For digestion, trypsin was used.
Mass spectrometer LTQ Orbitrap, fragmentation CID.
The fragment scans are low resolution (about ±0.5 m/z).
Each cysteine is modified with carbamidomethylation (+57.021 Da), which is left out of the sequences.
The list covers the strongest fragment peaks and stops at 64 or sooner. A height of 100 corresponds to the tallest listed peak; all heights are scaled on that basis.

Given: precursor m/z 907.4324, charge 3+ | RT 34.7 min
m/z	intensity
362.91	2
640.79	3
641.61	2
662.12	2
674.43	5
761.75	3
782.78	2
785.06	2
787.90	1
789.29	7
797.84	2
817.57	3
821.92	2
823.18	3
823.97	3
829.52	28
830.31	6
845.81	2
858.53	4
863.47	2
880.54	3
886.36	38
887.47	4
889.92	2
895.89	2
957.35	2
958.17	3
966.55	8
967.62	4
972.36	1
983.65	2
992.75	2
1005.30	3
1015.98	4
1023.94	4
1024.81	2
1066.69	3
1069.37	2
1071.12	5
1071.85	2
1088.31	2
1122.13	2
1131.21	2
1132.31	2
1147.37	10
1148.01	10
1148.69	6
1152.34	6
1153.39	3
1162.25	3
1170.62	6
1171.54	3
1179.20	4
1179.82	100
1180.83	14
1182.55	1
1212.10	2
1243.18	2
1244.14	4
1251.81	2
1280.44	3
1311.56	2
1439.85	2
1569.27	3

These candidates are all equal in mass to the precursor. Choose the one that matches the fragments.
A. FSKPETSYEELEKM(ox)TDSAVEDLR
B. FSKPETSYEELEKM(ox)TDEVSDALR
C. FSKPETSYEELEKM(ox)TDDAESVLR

C. b and y ions matched in the spectrum: 18 for A, 18 for B and 20 for C.

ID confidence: high, 99%
Annotation: 362.91 (b3) | 640.79 (y11^2) | 674.43 (y6) | 761.75 (y13^2) | 789.29 (y7) | 829.52 (y21^3) | 886.36 (y8-H2O) | 887.47 (y8-H2O 13C) | 966.55 (b16^2) | 1005.30 (y9) | 1015.98 (y17^2) | 1023.94 (b17^2) | 1066.69 (y18^2) | 1152.34 (y10) | 1153.39 (y10 13C) | 1179.82 (y20^2) | 1280.44 (y11) | 1311.56 (b11)